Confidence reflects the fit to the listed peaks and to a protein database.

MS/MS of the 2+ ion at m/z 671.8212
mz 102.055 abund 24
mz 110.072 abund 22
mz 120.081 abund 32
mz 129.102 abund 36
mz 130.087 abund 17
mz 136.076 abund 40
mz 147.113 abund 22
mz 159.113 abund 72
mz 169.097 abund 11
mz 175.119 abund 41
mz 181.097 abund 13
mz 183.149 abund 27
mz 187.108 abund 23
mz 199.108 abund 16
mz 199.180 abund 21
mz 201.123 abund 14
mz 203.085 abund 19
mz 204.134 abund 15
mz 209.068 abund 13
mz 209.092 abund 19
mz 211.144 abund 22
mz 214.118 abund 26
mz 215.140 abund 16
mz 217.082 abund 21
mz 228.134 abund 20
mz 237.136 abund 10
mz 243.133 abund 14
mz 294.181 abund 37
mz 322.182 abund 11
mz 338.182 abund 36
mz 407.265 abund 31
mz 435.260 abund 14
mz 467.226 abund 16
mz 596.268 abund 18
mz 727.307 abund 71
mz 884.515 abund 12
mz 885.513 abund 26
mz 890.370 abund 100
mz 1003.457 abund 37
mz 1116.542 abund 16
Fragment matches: {"y6": 890.37, "y5": 727.31, "y1": 175.12, "imm. Y": 136.08, "y7": 1003.46, "y2": 338.18, "PL-CO internal": 183.15, "a1": 102.06, "PL internal": 211.14, "b2-H2O": 209.09, "y4": 596.27, "y8": 1116.54, "a2": 199.11, "y3": 467.23, "b4-H2O": 435.26}
Peptide call: EPLLYMEEYR (prob. 0.99)
Calculated mass: 1341.6275 Da | Backbone bonds with an ion: 8 of 9 | Organism: Drosophila melanogaster | Neutral mass: 1341.628 Da

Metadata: Species: Drosophila melanogaster. Digestion: trypsin. The instrument was Q Exactive, and the fragmentation method was HCD.